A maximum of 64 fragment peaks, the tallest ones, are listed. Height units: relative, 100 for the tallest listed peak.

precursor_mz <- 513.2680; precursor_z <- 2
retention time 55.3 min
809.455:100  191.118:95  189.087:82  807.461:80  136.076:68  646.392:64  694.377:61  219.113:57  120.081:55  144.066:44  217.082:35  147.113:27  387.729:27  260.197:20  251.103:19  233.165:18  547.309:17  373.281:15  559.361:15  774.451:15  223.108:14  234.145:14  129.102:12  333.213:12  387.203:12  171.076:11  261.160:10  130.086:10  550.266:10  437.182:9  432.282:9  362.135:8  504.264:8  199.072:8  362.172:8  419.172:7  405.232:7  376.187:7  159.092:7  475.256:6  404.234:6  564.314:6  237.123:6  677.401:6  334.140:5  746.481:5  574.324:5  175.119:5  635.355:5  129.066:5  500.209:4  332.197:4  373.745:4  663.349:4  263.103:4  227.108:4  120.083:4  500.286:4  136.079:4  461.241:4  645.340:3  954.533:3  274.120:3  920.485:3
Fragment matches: y1 = 147.113, y2 = 260.197, y3 = 373.281, y4 = 559.361, y5 = 646.392, y6 = 809.455, y6++ = 405.232, b2 = 217.082, y1-H2O = 129.102, y1-NH3 = 130.086, b2-H2O = 199.072, b3-H2O = 362.135, a2 = 189.087, parent-H2O++ = 504.264, SWL internal = 387.203, YSW-H2O internal = 419.172, YSW internal = 437.182, SWLL internal = 500.286, YSWL internal = 550.266, immonium Y = 136.076, immonium W = 159.092
Assignment: DTYSWLLK (confidence 0.99)
Chemical formula: C49H72N10O14 | Intensity explained: 44% | Protein: Interferon-induced GTP-binding protein Mx1 (MX1, P20591) | Residues: 624-631 | Organism: Homo sapiens | Precursor neutral mass: 1024.521 Da | Residues the ladder does not order: D1-T2
Probable second peptide in the scan: AFLFDVVSK [z=2] - b2 = 219.113, y2 = 234.145, b3 = 332.197, y3 = 333.213, y4 = 432.282, y5 = 547.309, y6 = 694.377, y7 = 807.461, y8 = 954.533

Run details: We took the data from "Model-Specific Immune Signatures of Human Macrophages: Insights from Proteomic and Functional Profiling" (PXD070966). The specimen is from Homo sapiens. Experimental condition: material: PBMC-derived macrophages; treatment: untreated; time: 48 h; medium: RPMI-1640 with 5% human serum and M-CSF. For digestion, trypsin was used. The measurements used Orbitrap Exploris 480 as the mass spectrometer and HCD for fragmentation.